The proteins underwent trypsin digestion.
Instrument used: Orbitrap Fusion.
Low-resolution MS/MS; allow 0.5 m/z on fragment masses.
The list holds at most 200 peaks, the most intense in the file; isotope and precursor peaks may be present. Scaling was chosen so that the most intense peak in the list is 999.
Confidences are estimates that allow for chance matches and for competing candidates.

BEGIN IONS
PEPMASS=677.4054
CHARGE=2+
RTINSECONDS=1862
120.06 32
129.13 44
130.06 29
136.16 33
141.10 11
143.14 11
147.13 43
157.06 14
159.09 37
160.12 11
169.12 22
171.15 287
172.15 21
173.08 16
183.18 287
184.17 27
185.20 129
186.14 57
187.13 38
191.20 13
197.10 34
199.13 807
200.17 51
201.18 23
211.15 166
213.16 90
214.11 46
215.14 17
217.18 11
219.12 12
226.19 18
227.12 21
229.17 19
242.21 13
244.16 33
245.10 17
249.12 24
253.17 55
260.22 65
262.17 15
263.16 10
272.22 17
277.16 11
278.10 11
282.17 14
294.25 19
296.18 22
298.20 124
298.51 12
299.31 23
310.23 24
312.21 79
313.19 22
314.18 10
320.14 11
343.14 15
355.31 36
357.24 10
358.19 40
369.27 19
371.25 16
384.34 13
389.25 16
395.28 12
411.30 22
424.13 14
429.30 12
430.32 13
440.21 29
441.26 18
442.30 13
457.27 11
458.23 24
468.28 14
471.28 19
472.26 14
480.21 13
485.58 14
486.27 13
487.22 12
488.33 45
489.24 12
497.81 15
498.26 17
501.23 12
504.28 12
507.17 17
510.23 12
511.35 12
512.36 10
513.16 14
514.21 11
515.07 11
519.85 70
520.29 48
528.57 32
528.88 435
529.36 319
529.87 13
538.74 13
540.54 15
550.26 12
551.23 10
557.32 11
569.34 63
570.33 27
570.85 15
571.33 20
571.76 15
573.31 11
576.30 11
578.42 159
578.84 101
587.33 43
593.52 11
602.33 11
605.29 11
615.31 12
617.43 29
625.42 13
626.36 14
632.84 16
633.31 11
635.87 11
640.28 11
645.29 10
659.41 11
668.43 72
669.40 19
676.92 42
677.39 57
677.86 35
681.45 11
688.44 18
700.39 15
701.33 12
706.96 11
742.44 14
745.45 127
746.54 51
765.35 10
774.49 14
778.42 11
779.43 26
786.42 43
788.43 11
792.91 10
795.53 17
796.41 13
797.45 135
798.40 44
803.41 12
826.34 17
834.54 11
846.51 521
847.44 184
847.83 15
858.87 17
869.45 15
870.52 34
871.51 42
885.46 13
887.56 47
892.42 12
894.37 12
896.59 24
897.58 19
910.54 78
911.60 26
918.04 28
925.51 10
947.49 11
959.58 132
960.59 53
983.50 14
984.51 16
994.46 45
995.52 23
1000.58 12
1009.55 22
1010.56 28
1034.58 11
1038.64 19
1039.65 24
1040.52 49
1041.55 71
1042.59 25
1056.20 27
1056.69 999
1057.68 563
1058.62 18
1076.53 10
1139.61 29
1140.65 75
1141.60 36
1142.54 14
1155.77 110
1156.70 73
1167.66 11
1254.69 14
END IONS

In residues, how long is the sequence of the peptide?
13 residues in total.

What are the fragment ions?
ion	m/z
y1+ +K	147.13
y2+ +I	260.22
y4+ +VE	488.33
y5+ +E	617.43
y7+ +GA	745.45
y8+ +T	846.51
y9+ +I	959.58
y10+ +P	1056.69
y10++	528.88
y11+ +V	1155.77
y11++	578.42
b2+ +VV	199.13
b3+ +V	298.20
y1-H2O+	129.13
y10-NH3+	1039.65
a2+	171.15
y4+ isotope	489.24
y7+ isotope	746.54
y8+ isotope	847.44
y9+ isotope	960.59
y10+ isotope	1057.68
y11+ isotope	1156.70

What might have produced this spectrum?
1. VVVPITGAEVEIK (near certain)

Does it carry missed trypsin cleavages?
No missed cleavages.

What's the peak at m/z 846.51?
The ion at m/z 846.51 is y8+, corresponding to the last 8 residues (TGAEVEIK), charge 1+.

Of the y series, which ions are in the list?
y1, y2, y4, y5, y7, y8, y9, y10 and y11.

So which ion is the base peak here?
That peak, m/z 1056.69, is y10+: the last 10 residues (PITGAEVEIK), charge 1+.